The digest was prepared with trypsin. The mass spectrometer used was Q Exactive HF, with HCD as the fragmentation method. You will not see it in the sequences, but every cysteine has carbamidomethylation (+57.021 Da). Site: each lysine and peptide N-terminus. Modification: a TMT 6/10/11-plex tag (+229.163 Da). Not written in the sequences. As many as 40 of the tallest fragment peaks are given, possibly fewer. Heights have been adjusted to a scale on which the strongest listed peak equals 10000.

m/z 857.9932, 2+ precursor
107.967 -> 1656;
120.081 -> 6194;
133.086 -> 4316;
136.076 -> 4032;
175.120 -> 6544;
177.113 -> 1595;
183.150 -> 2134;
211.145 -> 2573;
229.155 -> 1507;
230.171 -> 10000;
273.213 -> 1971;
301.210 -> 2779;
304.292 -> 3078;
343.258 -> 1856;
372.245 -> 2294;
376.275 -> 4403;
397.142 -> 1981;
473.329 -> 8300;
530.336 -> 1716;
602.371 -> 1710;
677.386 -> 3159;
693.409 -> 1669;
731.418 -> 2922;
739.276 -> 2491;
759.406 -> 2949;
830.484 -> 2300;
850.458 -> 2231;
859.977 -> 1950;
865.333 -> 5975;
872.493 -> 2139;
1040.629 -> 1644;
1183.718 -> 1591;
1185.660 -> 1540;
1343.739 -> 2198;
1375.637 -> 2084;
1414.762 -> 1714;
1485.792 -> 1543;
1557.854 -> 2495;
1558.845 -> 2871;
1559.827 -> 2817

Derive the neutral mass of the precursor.
1713.972 Da. Working: subtract the proton mass 1.00728 from the m/z, then multiply by 2.

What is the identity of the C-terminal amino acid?
The residue is arginine (R).

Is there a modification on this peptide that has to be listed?
No reportable modification.

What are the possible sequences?
AACGAVLLAELLER 0.99

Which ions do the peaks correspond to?
175.12 (y1), 230.17 (whole tag), 273.21 (a1), 301.21 (b1), 372.25 (b2), 530.34 (y4), 759.41 (b6), 872.49 (b7), 1183.72 (y11), 1185.66 (b10), 1343.74 (y12), 1414.76 (y13)